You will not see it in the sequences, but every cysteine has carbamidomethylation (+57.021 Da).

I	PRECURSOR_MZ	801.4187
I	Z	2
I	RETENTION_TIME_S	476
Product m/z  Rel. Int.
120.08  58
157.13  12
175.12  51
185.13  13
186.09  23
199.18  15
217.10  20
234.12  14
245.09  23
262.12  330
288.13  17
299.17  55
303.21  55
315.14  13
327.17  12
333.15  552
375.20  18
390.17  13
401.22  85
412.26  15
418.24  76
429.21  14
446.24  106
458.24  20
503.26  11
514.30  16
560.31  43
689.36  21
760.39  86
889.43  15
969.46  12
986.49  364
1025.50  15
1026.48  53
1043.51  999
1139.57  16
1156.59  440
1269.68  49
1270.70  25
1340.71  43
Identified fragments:
120.08	imm. F
157.13	internal AL-CO
175.12	y1
185.13	internal AL
186.09	internal NA
234.12	a2
245.09	b2-NH3
262.12	b2
299.17	internal NAL
303.21	y2
315.14	b3-H2O
333.15	b3
412.26	internal NALI
418.24	a4
429.21	b4-NH3
446.24	b4
560.31	y4
689.36	y5
760.39	y6
889.43	y7
969.46	y8-NH3
986.49	y8
1026.48	y9-NH3
1043.51	y9
1139.57	y10-NH3
1156.59	y10
1269.68	y11
1340.71	y12
Peptide: FNALIGPEAEQEKR
Confidence in the match: 99%
Modified residues: none
Formula: C70H112N20O23
Monoisotopic mass: 1600.8209 Da
Share of listed intensity explained: 93%
Backbone bonds with an ion: 11 of 13
Measured neutral mass: 1600.823 Da

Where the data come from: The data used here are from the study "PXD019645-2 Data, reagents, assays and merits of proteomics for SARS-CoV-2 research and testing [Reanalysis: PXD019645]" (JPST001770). The peptides come from proteins digested with trypsin. The spectra were recorded on Orbitrap Fusion Lumos.